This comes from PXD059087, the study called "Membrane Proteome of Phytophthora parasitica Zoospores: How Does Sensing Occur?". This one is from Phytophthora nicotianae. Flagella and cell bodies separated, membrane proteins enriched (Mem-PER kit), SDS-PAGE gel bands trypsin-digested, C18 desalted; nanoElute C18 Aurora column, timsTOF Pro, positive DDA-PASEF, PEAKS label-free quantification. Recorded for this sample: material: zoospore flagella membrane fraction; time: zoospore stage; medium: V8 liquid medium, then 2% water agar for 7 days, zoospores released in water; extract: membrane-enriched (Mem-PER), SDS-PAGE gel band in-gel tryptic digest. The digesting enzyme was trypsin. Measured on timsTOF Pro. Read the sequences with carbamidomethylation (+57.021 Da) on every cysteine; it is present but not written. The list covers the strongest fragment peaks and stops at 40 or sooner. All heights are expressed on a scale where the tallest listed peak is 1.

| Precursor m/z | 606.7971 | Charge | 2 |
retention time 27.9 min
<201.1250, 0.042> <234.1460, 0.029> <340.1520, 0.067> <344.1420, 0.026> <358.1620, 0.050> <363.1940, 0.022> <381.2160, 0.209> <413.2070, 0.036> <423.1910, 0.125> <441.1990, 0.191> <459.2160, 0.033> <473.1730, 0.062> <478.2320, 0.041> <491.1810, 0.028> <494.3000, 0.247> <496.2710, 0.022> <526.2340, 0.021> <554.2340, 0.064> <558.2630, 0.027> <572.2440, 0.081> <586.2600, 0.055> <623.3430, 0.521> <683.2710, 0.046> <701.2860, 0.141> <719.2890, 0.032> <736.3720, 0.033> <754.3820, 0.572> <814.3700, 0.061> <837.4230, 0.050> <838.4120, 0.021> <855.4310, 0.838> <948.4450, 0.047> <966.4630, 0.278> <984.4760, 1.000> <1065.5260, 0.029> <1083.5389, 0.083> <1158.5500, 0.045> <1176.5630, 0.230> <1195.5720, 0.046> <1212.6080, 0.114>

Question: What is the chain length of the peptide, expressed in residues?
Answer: A total of 10 residues.

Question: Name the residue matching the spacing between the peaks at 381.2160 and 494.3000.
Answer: The peaks are 113.0840 apart, matching leucine or isoleucine (L/I) with residue mass 113.0841.

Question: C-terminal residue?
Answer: Lysine, K.

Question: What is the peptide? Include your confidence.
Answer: EVETMEIFSK [0.99]

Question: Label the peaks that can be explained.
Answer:
- a2, 201.1250
- y2, 234.1460
- b3-H2O, 340.1520
- b3, 358.1620
- y3, 381.2160
- b4-H2O, 441.1990
- b4, 459.2160
- internal ETME, 491.1810
- y4, 494.3000
- b5-H2O, 572.2440
- y5, 623.3430
- b6-H2O, 701.2860
- b6, 719.2890
- y6-H2O, 736.3720
- y6, 754.3820
- b7-H2O, 814.3700
- y7-H2O, 837.4230
- y7-NH3, 838.4120
- y7, 855.4310
- y8-H2O, 966.4630
- y8, 984.4760
- y9-H2O, 1065.5260
- y9, 1083.5389

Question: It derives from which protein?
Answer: Thioredoxin domain-containing protein (AM588_10010918, A0A0W8DT21), residues 52 to 61; the same sequence is also encoded elsewhere (other genes: 3).

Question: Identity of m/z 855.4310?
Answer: The ion y7 accounts for m/z 855.4310: the last 7 residues (TMEIFSK), charge 1+.

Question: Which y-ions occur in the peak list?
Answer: y2, y3, y4, y5, y6, y7, y8 and y9.

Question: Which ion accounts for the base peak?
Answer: The ion at m/z 984.4760 is y8, corresponding to the last 8 residues (ETMEIFSK), charge 1+.